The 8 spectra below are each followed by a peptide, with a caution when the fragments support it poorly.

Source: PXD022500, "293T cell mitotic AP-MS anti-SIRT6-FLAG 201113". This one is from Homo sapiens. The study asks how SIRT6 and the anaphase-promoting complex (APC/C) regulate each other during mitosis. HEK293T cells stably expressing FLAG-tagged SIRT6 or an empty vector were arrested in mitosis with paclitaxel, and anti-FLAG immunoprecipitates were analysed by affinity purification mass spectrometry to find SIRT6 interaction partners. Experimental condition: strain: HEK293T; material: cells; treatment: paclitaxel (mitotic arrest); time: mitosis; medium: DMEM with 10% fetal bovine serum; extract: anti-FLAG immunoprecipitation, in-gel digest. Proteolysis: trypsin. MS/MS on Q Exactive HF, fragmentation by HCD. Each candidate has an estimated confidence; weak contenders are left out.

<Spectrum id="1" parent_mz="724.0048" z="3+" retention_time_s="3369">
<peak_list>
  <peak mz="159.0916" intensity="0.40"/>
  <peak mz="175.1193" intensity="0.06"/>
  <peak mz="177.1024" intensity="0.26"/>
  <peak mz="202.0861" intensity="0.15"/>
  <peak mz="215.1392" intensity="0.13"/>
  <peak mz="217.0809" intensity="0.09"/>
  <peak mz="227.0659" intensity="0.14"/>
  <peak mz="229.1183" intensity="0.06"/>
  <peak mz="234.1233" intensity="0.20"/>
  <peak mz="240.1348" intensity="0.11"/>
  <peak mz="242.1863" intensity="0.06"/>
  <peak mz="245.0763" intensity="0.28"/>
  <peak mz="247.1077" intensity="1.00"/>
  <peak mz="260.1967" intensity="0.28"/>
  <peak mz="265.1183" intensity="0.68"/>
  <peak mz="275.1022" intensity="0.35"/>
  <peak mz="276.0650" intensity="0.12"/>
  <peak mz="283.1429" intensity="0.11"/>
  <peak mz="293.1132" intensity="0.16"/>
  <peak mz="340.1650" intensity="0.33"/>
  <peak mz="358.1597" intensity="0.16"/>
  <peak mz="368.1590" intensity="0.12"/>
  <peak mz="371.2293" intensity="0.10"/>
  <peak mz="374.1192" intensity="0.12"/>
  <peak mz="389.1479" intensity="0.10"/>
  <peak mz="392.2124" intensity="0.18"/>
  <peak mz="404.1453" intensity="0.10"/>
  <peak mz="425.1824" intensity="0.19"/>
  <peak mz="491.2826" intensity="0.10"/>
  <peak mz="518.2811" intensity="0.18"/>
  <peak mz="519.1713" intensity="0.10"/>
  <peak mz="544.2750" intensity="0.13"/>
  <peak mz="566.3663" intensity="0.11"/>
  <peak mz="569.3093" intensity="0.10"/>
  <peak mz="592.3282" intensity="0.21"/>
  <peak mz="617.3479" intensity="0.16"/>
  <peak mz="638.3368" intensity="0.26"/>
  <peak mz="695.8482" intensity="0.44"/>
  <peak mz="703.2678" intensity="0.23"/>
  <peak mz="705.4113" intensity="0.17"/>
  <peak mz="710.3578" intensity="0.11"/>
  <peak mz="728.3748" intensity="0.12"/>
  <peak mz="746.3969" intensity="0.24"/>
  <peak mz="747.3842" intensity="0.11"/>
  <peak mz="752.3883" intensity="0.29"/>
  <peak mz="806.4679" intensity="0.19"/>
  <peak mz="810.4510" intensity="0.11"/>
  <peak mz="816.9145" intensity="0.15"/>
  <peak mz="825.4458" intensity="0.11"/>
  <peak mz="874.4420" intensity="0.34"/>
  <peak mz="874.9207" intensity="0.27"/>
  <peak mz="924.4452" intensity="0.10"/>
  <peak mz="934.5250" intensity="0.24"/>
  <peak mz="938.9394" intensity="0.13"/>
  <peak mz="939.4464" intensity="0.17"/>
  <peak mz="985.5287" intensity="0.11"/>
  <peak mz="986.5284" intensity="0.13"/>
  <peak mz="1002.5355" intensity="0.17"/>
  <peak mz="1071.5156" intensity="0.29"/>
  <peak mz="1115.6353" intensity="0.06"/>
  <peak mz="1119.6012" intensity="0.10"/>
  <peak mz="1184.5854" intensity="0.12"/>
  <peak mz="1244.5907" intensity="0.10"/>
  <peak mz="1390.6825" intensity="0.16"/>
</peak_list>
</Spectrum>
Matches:
* EYEDEIDC(+57.02)LQKEVEELK with an M+1 precursor: confident
PTMs: carbamidomethylation on C8
Intensity explained: 44%
Bonds covered: 12 of 16
What each peak is: 260.1967 (y2 +LK); 518.2811 (y4 +EE); 617.3479 (y5 +V); 746.3969 (y6 +E); 1002.5355 (y8 +QK); 1115.6353 (y9 +L); 638.3368 (y10^2 +C(+57.02)); 1390.6825 (y11 +D); 695.8482 (y11^2); 752.3883 (y12^2 +I); 816.9145 (y13^2 +E); 874.4420 (y14^2 +D); 938.9394 (y15^2 +E); 293.1132 (b2 +EY); 242.1863 (y2-18); 371.2293 (y3-18); 728.3748 (y6-18); 985.5287 (y8-17); 275.1022 (b2-18); 404.1453 (b3-18); 519.1713 (b4-18); 265.1183 (a2); 358.1597 (internal DEI); 374.1192 (internal EDE); 389.1479 (internal IDC(+57.02)); 939.4464 (y15^2 13C); 986.5284 (y8-17 13C)

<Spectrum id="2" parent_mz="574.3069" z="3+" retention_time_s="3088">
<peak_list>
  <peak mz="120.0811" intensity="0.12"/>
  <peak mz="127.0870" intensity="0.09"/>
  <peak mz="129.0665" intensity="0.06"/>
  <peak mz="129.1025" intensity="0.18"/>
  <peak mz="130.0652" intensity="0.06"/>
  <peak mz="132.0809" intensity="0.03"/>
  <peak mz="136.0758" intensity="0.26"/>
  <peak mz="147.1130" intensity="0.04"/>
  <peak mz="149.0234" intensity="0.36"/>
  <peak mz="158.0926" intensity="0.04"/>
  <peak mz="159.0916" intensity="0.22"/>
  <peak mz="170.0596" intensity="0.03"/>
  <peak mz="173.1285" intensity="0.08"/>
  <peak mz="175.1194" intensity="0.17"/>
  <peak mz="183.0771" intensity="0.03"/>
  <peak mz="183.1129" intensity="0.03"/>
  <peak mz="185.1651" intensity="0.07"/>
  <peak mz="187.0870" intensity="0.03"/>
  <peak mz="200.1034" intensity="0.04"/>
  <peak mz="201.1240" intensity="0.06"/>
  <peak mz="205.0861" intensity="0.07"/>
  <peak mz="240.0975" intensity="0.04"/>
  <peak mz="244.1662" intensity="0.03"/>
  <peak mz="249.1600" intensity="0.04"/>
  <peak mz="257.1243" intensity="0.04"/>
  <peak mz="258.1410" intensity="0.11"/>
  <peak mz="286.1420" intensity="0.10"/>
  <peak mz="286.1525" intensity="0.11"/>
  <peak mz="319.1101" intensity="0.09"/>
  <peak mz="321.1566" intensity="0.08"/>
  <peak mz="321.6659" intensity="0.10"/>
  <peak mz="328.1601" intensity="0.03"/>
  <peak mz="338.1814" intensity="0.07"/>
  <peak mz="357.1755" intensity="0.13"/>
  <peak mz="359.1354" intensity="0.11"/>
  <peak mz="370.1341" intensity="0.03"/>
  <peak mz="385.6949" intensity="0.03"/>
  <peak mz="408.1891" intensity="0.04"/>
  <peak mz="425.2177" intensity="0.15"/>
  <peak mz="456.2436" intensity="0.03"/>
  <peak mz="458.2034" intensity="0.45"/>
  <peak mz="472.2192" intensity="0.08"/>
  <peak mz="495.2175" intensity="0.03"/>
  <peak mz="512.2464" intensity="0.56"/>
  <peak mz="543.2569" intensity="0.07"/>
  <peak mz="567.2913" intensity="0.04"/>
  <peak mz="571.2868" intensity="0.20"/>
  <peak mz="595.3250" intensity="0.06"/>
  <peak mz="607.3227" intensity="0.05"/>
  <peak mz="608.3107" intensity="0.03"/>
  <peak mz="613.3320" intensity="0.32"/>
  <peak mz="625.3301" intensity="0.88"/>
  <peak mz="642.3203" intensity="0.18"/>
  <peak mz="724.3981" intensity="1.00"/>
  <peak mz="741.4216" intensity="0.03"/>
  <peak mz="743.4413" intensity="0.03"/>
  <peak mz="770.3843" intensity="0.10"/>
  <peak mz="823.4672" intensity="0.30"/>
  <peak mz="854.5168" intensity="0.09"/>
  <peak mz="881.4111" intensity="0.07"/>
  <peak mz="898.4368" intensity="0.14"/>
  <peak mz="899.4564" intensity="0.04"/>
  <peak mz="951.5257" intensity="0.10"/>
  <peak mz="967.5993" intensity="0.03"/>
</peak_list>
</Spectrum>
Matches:
* (+57.02)-VWDLAQQVVLSSYR: likely
* VWD(+57.02)LAQQVVLSSYR: unlikely
What each peak is (first sequence): 175.1194 (y1 +R); 338.1814 (y2 +Y); 425.2177 (y3 +S); 512.2464 (y4 +S); 625.3301 (y5 +L); 724.3981 (y6 +V); 823.4672 (y7 +V); 951.5257 (y8 +Q); 458.2034 (b3 +(+57.02)-VWD); 571.2868 (b4 +L); 642.3203 (b5 +A); 770.3843 (b6 +Q); 898.4368 (b7 +Q); 158.0926 (y1-17); 321.1566 (y2-17); 408.1891 (y3-17); 495.2175 (y4-17); 607.3227 (y5-18); 881.4111 (b7-17); 129.1025 (a1); 173.1285 (internal LS-28); 183.1129 (internal LS-18); 200.1034 (internal AQ); 201.1240 (internal LS); 257.1243 (internal QQ); 328.1601 (internal AQQ); 136.0758 (imm(Y)); 159.0916 (imm(W))

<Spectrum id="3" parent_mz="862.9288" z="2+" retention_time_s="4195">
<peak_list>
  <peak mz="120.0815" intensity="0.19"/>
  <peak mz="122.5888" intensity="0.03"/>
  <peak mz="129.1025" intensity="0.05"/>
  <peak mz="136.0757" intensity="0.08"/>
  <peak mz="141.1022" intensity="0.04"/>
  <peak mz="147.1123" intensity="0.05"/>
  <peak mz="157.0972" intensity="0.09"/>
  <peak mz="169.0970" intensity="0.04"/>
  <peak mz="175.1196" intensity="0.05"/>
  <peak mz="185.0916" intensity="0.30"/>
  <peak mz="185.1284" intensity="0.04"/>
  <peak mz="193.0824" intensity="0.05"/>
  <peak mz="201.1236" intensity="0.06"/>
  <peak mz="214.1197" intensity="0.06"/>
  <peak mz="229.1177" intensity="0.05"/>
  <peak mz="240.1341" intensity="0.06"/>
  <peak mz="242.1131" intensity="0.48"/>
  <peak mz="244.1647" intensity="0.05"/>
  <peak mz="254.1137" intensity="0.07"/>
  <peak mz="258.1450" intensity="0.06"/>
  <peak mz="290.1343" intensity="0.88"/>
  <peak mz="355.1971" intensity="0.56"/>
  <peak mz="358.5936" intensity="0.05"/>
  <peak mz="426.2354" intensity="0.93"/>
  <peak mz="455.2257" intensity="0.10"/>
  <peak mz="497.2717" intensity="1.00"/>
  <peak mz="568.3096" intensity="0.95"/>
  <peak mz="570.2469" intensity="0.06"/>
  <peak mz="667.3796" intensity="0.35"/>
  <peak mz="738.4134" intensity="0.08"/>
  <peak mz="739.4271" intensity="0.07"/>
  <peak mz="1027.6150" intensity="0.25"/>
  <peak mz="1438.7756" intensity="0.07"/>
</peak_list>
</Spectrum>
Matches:
* (+27.99)-AAALAAAVAQDPAASGAPSS: possible
What each peak is: 193.0824 (y2 +SS); 290.1343 (y3 +P); 242.1131 (b3 +(+27.99)-AAA); 355.1971 (b4 +L); 426.2354 (b5 +A); 497.2717 (b6 +A); 568.3096 (b7 +A); 667.3796 (b8 +V); 738.4134 (b9 +A); 214.1197 (a3); 141.1022 (internal PA-28); 157.0972 (internal PS-28); 169.0970 (internal PA); 185.0916 (internal PS); 185.1284 (internal AL); 240.1341 (internal PAA); 455.2257 (internal PAASGA)

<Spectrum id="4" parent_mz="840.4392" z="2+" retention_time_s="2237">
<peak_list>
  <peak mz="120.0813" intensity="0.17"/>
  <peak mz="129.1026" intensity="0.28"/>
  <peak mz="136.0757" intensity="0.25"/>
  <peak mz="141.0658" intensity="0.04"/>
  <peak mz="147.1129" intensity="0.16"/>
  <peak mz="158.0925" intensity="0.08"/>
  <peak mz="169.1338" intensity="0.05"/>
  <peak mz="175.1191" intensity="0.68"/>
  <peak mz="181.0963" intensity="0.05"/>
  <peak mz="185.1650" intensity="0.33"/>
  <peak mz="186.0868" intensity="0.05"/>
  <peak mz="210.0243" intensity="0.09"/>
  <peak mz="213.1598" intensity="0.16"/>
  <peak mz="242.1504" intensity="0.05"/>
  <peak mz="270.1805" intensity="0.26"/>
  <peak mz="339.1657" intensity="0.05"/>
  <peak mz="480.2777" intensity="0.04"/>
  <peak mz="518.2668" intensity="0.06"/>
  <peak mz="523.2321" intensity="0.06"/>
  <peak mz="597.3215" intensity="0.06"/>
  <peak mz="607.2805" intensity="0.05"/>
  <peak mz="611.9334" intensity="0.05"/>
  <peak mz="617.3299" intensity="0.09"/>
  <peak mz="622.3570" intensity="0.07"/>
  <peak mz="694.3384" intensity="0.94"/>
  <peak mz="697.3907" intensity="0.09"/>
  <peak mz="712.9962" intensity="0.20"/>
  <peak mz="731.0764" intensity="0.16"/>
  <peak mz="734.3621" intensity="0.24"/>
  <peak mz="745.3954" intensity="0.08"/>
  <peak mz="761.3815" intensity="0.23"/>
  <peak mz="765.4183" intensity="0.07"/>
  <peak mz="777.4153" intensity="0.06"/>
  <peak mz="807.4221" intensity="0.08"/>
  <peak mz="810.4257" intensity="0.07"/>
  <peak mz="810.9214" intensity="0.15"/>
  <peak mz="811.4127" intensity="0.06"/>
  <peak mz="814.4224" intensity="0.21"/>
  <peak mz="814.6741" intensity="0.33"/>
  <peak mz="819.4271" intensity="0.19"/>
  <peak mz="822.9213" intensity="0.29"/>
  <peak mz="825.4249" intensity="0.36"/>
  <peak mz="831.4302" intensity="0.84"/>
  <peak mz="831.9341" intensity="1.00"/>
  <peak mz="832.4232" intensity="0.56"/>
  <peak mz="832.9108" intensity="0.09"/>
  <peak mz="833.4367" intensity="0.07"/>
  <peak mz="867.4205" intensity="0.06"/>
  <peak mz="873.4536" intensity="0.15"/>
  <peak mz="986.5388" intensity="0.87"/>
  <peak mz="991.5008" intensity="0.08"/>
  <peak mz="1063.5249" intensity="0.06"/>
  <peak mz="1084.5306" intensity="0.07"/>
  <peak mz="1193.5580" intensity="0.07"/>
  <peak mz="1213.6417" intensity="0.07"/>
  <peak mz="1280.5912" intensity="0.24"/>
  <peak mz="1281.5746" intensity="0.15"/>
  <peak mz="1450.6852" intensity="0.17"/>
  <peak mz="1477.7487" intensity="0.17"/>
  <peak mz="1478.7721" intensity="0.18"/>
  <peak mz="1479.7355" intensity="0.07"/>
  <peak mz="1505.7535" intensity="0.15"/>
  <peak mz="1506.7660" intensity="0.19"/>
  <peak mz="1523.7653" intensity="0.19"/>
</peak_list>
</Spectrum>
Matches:
* VIGLSSDLQQVGGASAR with a sodium ion in place of a proton (+21.982 Da) (unlocalised): probable
What each peak is: 175.1191 (y1 +R); 518.2668 (y6); 745.3954 (y8 +QV); 873.4536 (y9 +Q); 986.5388 (y10 +L); 734.3621 (y15^2); 213.1598 (b2 +VI); 270.1805 (b3 +G); 694.3384 (b7); 807.4221 (b8 +L); 1505.7535 (b16); 158.0925 (y1-17); 1193.5580 (y12-17); 1280.5912 (y13-17); 1450.6852 (y15-17); 185.1650 (a2); 831.4302 (precursor-18^2); 186.0868 (internal GGA); 242.1504 (internal LQ); 831.9341 (precursor-18^2 13C); 1506.7660 (b16 13C)

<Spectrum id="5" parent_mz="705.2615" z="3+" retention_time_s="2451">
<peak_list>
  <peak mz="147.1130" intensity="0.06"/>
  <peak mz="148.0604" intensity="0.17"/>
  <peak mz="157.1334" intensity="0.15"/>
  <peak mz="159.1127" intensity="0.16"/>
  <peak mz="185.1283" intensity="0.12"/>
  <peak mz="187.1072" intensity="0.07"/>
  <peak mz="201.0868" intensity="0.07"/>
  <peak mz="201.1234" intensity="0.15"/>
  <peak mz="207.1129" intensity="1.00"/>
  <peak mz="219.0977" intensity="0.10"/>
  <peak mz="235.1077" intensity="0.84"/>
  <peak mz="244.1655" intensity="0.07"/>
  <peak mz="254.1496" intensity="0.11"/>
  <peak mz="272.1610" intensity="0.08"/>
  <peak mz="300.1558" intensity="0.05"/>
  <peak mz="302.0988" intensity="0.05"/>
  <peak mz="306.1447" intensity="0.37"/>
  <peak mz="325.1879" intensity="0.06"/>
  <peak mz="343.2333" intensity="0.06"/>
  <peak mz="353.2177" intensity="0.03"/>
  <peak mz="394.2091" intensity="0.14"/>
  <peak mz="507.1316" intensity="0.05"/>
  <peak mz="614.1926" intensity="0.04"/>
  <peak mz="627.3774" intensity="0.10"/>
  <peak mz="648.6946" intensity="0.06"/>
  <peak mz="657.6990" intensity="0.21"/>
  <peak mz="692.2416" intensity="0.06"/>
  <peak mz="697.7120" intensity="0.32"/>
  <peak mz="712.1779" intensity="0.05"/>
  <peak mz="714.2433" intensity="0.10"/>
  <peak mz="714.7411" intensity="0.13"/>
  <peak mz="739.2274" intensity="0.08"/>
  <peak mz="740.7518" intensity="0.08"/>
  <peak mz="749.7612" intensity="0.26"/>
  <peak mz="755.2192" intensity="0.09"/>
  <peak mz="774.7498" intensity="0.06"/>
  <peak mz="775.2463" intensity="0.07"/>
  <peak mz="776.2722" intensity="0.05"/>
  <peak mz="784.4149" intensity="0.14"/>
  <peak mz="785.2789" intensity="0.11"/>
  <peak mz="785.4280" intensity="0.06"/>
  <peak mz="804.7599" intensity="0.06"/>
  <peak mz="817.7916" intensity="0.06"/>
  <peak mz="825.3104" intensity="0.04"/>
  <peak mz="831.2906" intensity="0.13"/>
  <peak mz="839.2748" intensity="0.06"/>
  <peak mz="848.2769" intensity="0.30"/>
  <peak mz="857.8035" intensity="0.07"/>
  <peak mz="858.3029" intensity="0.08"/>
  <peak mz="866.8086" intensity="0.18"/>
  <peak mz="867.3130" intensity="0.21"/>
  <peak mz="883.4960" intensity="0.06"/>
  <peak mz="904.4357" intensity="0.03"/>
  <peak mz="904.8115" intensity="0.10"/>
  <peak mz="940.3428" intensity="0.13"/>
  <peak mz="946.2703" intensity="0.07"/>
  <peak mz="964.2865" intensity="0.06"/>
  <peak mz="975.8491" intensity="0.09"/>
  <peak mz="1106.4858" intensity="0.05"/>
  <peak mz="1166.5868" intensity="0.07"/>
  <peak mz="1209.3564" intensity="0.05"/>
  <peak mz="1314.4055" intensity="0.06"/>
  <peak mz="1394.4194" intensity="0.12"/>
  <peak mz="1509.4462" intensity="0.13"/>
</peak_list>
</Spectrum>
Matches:
* YAALSVDGEDENEGEDYAE and a calcium ion in place of two protons (+37.947 Da), position not fixed by the fragments: possible
What each peak is: 148.0604 (y1 +E); 219.0977 (y2 +A); 964.2865 (y8); 1394.4194 (y12); 1509.4462 (y13 +D); 235.1077 (b2 +YA); 306.1447 (b3 +A); 201.0868 (y2-18); 946.2703 (y8-18); 207.1129 (a2); 254.1496 (internal ALS-18); 272.1610 (internal ALS); 302.0988 (internal DGE)

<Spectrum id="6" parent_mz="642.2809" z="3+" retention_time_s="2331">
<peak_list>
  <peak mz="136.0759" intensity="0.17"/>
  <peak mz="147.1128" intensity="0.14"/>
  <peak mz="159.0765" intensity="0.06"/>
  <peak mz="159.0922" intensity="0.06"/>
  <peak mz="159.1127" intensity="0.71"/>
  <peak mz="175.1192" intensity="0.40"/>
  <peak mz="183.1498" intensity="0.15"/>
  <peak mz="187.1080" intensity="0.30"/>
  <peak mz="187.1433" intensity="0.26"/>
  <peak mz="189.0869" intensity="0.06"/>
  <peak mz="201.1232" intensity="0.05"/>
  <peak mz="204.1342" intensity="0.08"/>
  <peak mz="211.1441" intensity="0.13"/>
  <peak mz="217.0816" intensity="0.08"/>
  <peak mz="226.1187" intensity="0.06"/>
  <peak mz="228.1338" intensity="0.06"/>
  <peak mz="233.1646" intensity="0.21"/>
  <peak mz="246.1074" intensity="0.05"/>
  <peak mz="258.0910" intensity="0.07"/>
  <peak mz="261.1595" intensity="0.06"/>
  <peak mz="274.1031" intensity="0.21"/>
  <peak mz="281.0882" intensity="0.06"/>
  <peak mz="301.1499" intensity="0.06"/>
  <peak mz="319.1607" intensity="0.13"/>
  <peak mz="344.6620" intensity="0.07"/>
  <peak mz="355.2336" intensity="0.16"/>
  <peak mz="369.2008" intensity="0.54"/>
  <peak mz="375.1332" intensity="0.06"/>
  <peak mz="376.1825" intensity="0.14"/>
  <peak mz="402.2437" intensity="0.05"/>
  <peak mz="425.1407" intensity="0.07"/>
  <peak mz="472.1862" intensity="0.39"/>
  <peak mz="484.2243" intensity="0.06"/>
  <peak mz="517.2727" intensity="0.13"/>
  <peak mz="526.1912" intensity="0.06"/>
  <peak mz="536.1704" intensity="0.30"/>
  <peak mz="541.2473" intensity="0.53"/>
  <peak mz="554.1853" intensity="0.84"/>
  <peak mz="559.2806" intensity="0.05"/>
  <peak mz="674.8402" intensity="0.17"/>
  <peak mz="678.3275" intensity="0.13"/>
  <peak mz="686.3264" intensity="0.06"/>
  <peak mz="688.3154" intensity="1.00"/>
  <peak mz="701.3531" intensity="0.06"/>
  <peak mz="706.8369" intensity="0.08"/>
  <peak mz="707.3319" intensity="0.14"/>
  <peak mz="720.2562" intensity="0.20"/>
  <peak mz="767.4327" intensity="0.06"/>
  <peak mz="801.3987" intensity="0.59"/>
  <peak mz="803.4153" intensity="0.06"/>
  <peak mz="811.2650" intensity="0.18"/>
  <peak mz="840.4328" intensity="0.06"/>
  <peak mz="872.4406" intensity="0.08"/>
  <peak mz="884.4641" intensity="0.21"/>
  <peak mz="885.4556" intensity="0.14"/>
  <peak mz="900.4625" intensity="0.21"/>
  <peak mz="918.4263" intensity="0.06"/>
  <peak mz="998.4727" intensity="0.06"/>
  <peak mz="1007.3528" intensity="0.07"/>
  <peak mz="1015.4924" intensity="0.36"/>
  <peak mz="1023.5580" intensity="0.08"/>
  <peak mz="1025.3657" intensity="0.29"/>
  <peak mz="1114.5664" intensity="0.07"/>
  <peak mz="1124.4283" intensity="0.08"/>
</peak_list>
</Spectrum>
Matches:
* (+27.99)-HDGSEPC(+57.02)VDVLFGDGHR: likely
What each peak is: 175.1192 (y1 +R); 369.2008 (y3 +GH); 484.2243 (y4 +D); 541.2473 (y5 +G); 688.3154 (y6 +F); 344.6620 (y6^2); 801.3987 (y7 +L); 900.4625 (y8 +V); 1015.4924 (y9 +D); 1114.5664 (y10 +V); 686.3264 (y12^2 +PC(+57.02)); 281.0882 (b2 +(+27.99)-HD); 425.1407 (b4 +GS); 554.1853 (b5 +E); 811.2650 (b7 +PC(+57.02)); 1025.3657 (b9 +VD); 1124.4283 (b10 +V); 998.4727 (y9-17); 536.1704 (b5-18); 1007.3528 (b9-18); 526.1912 (a5); 189.0869 (internal SE-28); 217.0816 (internal SE); 233.1646 (internal LF-28); 258.0910 (internal PC(+57.02)); 261.1595 (internal LF); 274.1031 (internal GSE); 375.1332 (internal C(+57.02)VD); 472.1862 (internal PC(+57.02)VD)

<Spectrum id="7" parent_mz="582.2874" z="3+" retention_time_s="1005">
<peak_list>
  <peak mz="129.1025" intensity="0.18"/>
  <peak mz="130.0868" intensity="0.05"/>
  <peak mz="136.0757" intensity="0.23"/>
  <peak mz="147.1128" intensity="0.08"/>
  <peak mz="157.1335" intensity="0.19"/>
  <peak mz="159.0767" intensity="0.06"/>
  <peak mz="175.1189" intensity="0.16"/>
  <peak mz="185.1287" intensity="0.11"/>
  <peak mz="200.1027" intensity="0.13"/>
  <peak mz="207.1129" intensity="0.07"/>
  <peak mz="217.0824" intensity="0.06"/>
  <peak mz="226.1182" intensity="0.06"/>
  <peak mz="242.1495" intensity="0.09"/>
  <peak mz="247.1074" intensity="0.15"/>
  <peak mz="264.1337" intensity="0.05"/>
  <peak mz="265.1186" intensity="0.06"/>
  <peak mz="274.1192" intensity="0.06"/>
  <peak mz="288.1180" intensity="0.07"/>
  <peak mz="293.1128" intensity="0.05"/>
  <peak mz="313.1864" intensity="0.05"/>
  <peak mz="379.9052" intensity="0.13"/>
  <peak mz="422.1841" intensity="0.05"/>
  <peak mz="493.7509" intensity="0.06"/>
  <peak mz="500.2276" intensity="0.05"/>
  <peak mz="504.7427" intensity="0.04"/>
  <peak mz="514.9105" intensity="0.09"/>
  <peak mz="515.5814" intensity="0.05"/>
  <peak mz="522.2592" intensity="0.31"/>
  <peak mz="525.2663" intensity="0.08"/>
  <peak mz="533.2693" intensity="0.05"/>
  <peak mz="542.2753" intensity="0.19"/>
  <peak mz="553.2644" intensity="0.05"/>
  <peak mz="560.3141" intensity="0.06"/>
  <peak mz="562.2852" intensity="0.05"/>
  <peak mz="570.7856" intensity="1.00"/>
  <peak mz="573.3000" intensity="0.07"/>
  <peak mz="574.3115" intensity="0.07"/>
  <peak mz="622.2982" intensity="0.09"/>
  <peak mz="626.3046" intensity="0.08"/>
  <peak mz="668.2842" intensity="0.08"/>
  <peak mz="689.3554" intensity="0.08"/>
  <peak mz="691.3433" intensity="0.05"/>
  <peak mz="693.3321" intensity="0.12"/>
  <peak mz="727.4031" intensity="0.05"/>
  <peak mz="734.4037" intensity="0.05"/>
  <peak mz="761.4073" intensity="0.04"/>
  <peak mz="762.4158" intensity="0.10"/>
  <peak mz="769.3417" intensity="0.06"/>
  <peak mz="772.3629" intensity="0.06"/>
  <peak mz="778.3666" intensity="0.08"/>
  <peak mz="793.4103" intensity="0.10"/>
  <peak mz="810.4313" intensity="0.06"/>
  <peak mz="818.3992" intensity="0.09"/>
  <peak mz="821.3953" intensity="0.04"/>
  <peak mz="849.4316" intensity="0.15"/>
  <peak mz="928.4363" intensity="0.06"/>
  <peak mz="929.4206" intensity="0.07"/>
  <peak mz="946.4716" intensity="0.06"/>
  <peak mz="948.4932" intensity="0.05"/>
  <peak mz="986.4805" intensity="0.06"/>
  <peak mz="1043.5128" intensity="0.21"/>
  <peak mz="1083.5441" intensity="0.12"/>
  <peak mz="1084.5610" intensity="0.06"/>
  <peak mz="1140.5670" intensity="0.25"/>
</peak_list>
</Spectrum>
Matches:
* LAQYEPPQEEK(+57.02)RAE: possible
* LAQYEPPQEEKRAE(+57.02): unlikely
What each peak is (first sequence): 560.3141 (y4); 689.3554 (y5 +E); 818.3992 (y6 +E); 1043.5128 (y8 +PQ); 522.2592 (y8^2); 1140.5670 (y9 +P); 570.7856 (y9^2); 185.1287 (b2 +LA); 313.1864 (b3 +Q); 626.3046 (y10-18^2); 772.3629 (y12-17^2); 157.1335 (a2); 200.1027 (internal AQ); 226.1182 (internal PQ); 265.1186 (internal YE-28); 293.1128 (internal YE); 136.0757 (imm(Y))

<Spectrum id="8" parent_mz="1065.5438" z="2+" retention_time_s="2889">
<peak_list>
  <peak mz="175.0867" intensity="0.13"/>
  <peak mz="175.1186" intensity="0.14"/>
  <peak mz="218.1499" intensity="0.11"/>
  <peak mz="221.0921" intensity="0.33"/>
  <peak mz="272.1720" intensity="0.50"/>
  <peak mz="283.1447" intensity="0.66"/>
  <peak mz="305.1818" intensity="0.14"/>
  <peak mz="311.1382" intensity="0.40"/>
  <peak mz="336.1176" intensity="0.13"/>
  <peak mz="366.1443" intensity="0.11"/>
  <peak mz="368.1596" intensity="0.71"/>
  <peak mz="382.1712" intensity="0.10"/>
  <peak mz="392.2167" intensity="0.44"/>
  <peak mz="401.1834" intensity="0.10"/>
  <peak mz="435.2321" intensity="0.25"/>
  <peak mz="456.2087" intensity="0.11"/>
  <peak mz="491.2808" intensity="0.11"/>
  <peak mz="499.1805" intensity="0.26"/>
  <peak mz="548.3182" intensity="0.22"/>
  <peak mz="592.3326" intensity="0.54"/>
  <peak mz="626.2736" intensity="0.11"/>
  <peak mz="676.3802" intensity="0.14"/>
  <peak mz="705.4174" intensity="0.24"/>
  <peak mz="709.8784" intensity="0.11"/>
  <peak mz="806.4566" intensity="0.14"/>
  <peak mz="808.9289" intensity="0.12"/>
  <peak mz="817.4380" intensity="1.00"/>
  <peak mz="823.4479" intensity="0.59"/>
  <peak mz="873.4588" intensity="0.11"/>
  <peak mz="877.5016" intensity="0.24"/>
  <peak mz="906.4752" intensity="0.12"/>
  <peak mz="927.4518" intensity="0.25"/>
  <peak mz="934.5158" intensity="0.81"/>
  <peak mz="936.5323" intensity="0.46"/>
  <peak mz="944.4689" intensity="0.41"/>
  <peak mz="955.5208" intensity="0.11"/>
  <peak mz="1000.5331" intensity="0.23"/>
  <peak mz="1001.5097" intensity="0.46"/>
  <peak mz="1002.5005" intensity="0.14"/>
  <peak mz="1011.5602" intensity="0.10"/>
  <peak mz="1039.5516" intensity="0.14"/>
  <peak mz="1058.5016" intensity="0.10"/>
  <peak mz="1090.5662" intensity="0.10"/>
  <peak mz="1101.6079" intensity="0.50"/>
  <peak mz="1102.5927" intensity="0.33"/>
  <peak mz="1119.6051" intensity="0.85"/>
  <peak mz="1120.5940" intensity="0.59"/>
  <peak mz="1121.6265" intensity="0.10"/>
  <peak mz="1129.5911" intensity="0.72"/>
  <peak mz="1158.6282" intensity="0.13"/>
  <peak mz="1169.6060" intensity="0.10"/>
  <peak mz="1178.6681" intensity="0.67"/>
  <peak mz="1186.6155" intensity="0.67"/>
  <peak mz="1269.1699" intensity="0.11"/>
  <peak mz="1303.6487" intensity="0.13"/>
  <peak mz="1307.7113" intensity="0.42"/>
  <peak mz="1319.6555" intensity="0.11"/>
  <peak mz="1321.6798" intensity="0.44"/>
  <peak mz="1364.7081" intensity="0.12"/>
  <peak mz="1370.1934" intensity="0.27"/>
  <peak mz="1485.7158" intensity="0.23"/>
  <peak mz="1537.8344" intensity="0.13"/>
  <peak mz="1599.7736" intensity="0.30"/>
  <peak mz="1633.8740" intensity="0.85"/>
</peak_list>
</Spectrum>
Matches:
* YGFEPTQEGK(+57.02)LFQLYPR: likely
What each peak is: 175.1186 (y1 +R); 272.1720 (y2 +P); 435.2321 (y3 +Y); 548.3182 (y4 +L); 676.3802 (y5 +Q); 823.4479 (y6 +F); 936.5323 (y7 +L); 1178.6681 (y9 +GK(+57.02)); 1307.7113 (y10 +E); 1633.8740 (y13 +PTQ); 817.4380 (y13^2); 221.0921 (b2 +YG); 368.1596 (b3 +F); 709.8784 (y11-17^2); 808.9289 (y13-17^2); 873.4588 (y14-17^2); 456.2087 (internal EPTQ)